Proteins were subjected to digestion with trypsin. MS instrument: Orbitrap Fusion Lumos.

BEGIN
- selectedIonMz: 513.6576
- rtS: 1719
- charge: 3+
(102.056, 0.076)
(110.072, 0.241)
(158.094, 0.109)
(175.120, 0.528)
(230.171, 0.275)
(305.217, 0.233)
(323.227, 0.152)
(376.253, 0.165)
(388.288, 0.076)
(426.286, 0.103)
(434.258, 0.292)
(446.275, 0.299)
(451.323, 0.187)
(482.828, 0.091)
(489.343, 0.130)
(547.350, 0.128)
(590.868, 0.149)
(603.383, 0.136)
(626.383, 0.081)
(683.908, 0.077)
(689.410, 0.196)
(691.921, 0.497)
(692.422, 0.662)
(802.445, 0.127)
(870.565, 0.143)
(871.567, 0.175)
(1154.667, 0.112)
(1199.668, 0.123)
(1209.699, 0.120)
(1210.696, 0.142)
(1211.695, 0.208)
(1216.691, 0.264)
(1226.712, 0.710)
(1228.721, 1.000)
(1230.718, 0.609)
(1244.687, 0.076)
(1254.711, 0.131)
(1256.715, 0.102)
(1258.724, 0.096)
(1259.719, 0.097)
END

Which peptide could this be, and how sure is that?
(tmtpro)-K(tmtpro)NLESALR (99%)

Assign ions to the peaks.
175.12 [y1], 446.28 [y4], 802.45 [y7], 426.29 [b2++], 482.83 [b3++], 547.35 [b4++], 590.87 [b5++], 626.38 [b6++], 158.09 [y1-NH3], 102.06 [E immonium], 305.22 [intact tag]

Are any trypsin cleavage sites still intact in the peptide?
1, located after K1.

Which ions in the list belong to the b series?
b2, b3, b4, b5 and b6.